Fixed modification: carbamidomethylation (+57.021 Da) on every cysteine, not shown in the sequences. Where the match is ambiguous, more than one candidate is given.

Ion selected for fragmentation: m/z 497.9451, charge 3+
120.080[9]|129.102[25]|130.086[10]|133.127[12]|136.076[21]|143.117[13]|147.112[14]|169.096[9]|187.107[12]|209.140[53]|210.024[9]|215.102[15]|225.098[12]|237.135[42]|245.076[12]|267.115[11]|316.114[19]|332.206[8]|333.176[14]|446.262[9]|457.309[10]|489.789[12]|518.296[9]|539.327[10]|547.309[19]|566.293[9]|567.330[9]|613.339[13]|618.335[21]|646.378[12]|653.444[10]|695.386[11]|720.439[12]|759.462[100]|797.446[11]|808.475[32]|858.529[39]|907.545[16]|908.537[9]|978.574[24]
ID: VDEAVAVLQAHHAK(+4)
Certainty: firm
Other possibilities: n/a
Theoretical neutral mass: 1490.8143 Da
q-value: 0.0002
Organism: Homo sapiens
Residues whose order the peaks leave open: V1-D2, E3-A4, A10-K14
Peak labels: 133.127 is y(1)-H2O | 187.107 is a(2) | 215.102 is b(2) | 316.114 is internal DEA | 489.789 is y(9)(2+) | 539.327 is y(10)(2+) | 567.330 is y(5) | 695.386 is y(6) | 797.446 is b(8) | 808.475 is y(7) | 907.545 is y(8) | 978.574 is y(9)

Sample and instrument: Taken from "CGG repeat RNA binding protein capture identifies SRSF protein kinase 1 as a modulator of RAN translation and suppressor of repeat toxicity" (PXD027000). The biological material was derived from Homo sapiens. Triplex SILAC HEK293T, PP7-tagged RNA baits captured with PCP-3xFLAG on M2 FLAG beads; on-bead DTT reduction and trypsin digestion; 50 cm PepMap C18 nano-LC, 180 min gradient; Orbitrap Fusion. The sample: strain: HEK293T; material: cells; extract: FLAG pull-down of PP7-tagged RNA. The digest was prepared with trypsin. Instrument and fragmentation method: Orbitrap Fusion, HCD.